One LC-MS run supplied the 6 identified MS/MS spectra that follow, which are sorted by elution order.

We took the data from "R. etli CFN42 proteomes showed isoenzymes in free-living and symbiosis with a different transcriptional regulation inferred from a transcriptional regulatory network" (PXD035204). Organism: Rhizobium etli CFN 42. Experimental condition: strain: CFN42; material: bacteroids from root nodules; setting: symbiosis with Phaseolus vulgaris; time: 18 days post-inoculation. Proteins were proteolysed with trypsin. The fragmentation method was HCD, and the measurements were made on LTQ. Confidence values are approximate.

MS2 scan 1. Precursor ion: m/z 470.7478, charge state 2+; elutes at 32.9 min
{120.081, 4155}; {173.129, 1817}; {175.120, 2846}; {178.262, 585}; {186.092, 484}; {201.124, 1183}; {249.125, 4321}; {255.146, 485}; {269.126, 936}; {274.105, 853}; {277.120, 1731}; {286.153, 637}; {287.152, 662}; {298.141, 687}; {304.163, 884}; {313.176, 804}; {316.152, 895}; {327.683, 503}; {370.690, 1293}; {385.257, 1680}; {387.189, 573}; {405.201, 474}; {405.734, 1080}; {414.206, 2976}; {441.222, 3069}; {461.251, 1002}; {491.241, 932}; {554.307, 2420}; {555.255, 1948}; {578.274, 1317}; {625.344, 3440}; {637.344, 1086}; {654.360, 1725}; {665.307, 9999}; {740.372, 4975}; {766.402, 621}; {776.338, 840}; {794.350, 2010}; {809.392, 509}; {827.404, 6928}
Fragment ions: 175.120 is y1, 304.163 is y2, 441.222 is y3, 554.307 is y4, 625.344 is y5, 313.176 is y5++, 740.372 is y6, 370.690 is y6++, 827.404 is y7, 414.206 is y7++, 201.124 is b2, 316.152 is b3, 387.189 is b4, 286.153 is y2-H2O, 809.392 is y7-H2O, 405.201 is y7-H2O++, 298.141 is b3-H2O, 173.129 is a2, 274.105 is SDA internal
Sequences that fit:
- LSDALHER (prob. 0.99)
Modifications: none; Chemical formula: C39H65N13O14; Order not fixed by the main ion series: none
Further peaks fit a co-eluting peptide: FESSGC(cam)VR, charge 2, m/z 471.21; its peaks: 277.120 is b2, 491.241 is y4, 578.274 is y5, 665.307 is y6, 794.350 is y7

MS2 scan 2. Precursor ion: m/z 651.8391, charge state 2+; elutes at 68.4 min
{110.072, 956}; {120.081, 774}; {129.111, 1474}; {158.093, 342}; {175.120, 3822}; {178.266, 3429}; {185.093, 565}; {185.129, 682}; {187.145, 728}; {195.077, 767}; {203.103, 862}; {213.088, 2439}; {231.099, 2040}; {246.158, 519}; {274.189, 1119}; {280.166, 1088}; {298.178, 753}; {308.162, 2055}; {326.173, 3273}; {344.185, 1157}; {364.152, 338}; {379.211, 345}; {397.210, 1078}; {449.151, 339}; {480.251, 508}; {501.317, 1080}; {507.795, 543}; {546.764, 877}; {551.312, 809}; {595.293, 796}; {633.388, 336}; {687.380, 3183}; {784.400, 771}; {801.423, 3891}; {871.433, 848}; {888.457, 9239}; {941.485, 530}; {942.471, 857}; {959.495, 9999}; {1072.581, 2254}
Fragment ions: 175.120 is y1, 274.189 is y2, 501.317 is y4, 687.380 is y6, 801.423 is y7, 888.457 is y8, 959.495 is y9, 480.251 is y9++, 1072.581 is y10, 231.099 is b2, 344.185 is b3, 158.093 is y1-NH3, 784.400 is y7-NH3, 871.433 is y8-NH3, 941.485 is y9-H2O, 942.471 is y9-NH3, 213.088 is b2-H2O, 326.173 is b3-H2O, 397.210 is b4-H2O, 203.103 is a2, 185.129 is IA internal
Sequences that fit:
- ETIASNGENLVR (prob. 0.99)
Modifications: none; Chemical formula: C53H91N17O21; Order not fixed by the main ion series: E1-T2, G7-E8, N9-L10

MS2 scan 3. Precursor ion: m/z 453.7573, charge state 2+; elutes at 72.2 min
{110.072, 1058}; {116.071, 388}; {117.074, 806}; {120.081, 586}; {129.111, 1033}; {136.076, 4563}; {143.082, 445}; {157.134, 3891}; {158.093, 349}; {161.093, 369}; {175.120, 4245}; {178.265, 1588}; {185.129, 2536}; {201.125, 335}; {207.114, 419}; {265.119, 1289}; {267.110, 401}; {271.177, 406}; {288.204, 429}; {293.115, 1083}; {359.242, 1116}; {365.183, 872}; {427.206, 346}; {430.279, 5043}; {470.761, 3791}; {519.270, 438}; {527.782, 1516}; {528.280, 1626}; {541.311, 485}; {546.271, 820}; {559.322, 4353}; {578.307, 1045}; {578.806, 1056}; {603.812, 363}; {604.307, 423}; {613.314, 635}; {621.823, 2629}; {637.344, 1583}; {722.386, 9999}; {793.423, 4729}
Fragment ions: 175.120 is y1, 288.204 is y2, 359.242 is y3, 430.279 is y4, 559.322 is y5, 722.386 is y6, 793.423 is y7, 185.129 is b2, 158.093 is y1-NH3, 271.177 is y2-NH3, 541.311 is y5-H2O, 157.134 is a2, 143.082 is AA internal, 265.119 is YE-CO internal, 293.115 is YE internal, 136.076 is immonium Y
Sequences that fit:
- LAYEAALR (prob. 0.99)
Modifications: none; Chemical formula: C41H67N11O12; Order not fixed by the main ion series: none

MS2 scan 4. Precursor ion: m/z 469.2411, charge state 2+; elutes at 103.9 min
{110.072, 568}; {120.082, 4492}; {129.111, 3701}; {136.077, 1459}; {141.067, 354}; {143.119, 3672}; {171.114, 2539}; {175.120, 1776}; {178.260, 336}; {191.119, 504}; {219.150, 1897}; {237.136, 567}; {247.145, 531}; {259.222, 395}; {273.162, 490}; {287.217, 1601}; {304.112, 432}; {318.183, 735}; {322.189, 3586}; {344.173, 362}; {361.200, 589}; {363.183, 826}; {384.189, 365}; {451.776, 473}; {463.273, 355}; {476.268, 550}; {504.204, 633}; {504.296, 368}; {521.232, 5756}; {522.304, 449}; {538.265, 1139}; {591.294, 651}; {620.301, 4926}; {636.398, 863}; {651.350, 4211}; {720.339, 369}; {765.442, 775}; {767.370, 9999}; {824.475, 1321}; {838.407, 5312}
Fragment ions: 175.120 is y1, 361.200 is y2, 521.232 is y3, 620.301 is y4, 767.370 is y5, 384.189 is y5++, 838.407 is y6, 171.114 is b2, 318.183 is b3, 344.173 is y2-NH3, 504.204 is y3-NH3, 143.119 is a2, 219.150 is FV-CO internal, 247.145 is FV internal, 120.082 is immonium F
Sequences that fit:
- VAFVC(cam)WR (prob. 0.99)
Modifications: carbamidomethylation on C5; Chemical formula: C44H64N12O9S; Order not fixed by the main ion series: none

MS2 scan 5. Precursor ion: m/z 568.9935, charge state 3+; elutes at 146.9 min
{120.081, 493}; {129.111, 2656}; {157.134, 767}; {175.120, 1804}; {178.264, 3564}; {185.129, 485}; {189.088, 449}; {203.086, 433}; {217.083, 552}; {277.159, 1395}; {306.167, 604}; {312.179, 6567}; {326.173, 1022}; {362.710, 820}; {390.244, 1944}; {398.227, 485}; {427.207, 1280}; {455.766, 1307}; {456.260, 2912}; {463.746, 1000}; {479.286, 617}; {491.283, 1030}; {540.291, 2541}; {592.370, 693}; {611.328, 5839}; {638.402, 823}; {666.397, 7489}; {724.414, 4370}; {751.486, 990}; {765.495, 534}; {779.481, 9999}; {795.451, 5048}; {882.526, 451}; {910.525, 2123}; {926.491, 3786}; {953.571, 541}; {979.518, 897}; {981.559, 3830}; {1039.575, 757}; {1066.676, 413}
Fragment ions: 175.120 is y1, 312.179 is y2, 427.207 is y3, 540.291 is y4, 611.328 is y5, 306.167 is y5++, 724.414 is y6, 362.710 is y6++, 795.451 is y7, 398.227 is y7++, 926.491 is y8, 463.746 is y8++, 1039.575 is y9, 456.260 is b4, 277.159 is b5++, 666.397 is b6, 779.481 is b7, 390.244 is b7++, 910.525 is b8, 455.766 is b8++, 981.559 is b9, 491.283 is b9++, 638.402 is a6, 751.486 is a7, 882.526 is a8, 953.571 is a9, 157.134 is AL-CO internal, 185.129 is AL internal, 203.086 is MA internal
Sequences that fit:
- RGEIPLLMALAIDHR (prob. 0.99)
Modifications: none; Chemical formula: C75H129N23O20S; Order not fixed by the main ion series: R1-I4

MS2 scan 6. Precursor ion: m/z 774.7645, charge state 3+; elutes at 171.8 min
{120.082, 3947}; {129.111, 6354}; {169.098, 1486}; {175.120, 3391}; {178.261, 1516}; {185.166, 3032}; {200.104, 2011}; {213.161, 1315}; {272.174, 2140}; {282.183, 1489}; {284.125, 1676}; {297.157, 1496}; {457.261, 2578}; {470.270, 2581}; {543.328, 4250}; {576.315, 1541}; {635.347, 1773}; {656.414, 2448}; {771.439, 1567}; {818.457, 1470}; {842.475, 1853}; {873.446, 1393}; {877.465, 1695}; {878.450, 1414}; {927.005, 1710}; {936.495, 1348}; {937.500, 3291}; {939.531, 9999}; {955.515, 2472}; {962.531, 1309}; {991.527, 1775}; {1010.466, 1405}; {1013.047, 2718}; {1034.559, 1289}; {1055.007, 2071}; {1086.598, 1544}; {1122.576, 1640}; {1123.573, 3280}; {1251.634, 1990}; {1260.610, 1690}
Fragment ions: 175.120 is y1, 543.328 is y5, 656.414 is y6, 771.439 is y7, 842.475 is y8, 939.531 is y9, 470.270 is y9++, 1086.598 is y10, 169.098 is b2, 955.515 is b10, 937.500 is b10-H2O, 1034.559 is b11-H2O, 282.183 is PAL internal, 284.125 is PAD internal, 120.082 is immonium F
Sequences that fit:
- APALLTTESAPLAFPADIPVTAR (prob. 0.90)
Modifications: none; Chemical formula: C106H172N26O32; Order not fixed by the main ion series: A1-P2, A3-A10, P11-A13, P19-A22